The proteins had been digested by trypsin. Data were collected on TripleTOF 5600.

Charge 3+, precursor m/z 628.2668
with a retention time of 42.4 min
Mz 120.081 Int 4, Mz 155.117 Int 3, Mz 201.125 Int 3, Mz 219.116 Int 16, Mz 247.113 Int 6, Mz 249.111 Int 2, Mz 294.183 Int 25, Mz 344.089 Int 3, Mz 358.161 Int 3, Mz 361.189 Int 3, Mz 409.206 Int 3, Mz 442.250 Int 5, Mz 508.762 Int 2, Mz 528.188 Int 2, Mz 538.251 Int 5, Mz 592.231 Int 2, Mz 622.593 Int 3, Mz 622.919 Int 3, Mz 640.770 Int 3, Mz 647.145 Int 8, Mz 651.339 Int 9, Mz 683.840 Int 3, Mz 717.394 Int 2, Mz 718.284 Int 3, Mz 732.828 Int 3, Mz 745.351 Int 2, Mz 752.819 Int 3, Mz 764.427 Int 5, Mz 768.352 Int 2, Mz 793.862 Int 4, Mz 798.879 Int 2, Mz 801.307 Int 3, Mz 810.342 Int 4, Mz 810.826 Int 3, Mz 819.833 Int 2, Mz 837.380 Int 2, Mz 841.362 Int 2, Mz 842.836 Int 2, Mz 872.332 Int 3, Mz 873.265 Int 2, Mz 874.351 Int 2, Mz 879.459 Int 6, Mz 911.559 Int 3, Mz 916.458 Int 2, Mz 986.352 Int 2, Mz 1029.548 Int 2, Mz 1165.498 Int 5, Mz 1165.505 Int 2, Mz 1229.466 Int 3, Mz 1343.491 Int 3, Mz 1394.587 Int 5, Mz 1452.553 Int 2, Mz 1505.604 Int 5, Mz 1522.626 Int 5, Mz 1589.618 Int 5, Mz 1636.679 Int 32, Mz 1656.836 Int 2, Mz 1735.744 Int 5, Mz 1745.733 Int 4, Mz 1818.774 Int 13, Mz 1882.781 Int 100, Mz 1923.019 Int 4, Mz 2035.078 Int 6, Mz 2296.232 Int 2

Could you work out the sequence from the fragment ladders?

Charge 3+ and m/z 628.2668 put the neutral mass of the precursor at 1881.779 Da.

y ions, from the C-terminus, starting at water plus a proton (19.018):
y2 294.183: +275.165 = a gap consistent with F + K
y3 409.206: +115.023 = D
y4 538.251: +129.045 = E
y5 651.339: +113.088 = L/I
y6 764.427: +113.088 = L/I
y7 879.459: +115.032 = D
y9 1165.505: +286.046 = a gap consistent with C(+45.99) + H
y11 1394.587: +229.082 = a gap consistent with D + N
y12 1522.626: +128.039 = Q
y13 1636.679: +114.053 = N
y14 1735.744: +99.065 = V
Subtract the last y ion from the whole peptide (MH+): 147.04 = M(+15.99)

b ions read from the N-terminal end; the starting point is a proton (1.007):
b2 247.113: +246.106 = a gap consistent with M(+15.99) + V
b 718.284: +471.171 = a gap, not read here
b 1589.618: +871.334 = a gap, not read here
Step from the last b ion to MH+ less water: 275.16 = a gap consistent with F + K

These singly charged ions give only part of the sequence: M(ox)VNQ[gap 229.082][gap 286.046]DLLED[gap 275.165]. L = Leu or Ile.

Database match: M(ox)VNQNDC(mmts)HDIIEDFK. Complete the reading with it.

- ND: calculated 229.070, observed 229.082
- C(mmts)H: calculated 286.056, observed 286.046
- FK: calculated 275.163, observed 275.165
Calculated mass 1881.770 Da; observed 1881.779 Da.

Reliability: 99%
Assignments: imm(F) (120.081), a2 (219.116), b2 (247.113), y2 (294.183), int IED (358.161), y3 (409.206), y8 2+ (508.762), y4 (538.251), prec-NH3 3+ (622.593), prec-NH3 3+ M+1 (622.919), y10 2+ (640.770), y5 (651.339), b6 (718.284), y12-H2O 2+ (752.819), y6 (764.427), y13-NH3 2+ (810.342), y7 (879.459), b8-H2O (986.352), y9 (1165.505), y11 (1394.587), y12-NH3 (1505.604), y12 (1522.626), b13 (1589.618), y13 (1636.679), y14 (1735.744), prec (1882.781)